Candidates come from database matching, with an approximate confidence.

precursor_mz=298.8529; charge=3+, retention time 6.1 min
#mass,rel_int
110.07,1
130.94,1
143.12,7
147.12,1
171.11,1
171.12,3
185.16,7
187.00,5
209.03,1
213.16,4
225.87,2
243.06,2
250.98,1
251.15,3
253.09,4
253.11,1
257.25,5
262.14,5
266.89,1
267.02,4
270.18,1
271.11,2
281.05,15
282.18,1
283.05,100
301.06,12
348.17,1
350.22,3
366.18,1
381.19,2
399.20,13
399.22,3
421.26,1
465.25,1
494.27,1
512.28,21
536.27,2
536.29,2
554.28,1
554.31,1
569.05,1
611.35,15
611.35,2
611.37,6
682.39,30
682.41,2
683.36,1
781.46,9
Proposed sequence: IVAVIHDK
Match confidence: likely, 70%
Close rivals: IVAVLHDK (long shot, 30%)
Neutral mass: 893.537 Da
Annotated peaks under the best match:
| m/z | ion |
|---|---|
| 682.39 | y6 |
| 512.28 | y4 |
| 399.20 | y3 |
| 781.46 | y7 |
| 185.16 | a2 |
| 262.14 | y2 |
| 213.16 | b2 |
| 350.22 | int VIH |
| 381.19 | y3-H2O |
| 611.35 | y5 |
| 465.25 | int VIHD |
| 366.18 | int IHD |
| 110.07 | imm(H) |
| 421.26 | int AVIH |
| 270.18 | int VAV |
| 147.12 | y1 |
| 494.27 | y4-H2O |

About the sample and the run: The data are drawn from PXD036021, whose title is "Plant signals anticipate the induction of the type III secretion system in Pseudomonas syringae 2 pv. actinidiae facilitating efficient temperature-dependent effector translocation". This one is from Pseudomonas syringae. Experimental condition: material: culture supernatant (secretome); medium: hrp-inducing minimal medium (HIM). The proteins underwent trypsin digestion. Instrument | TripleTOF 5600.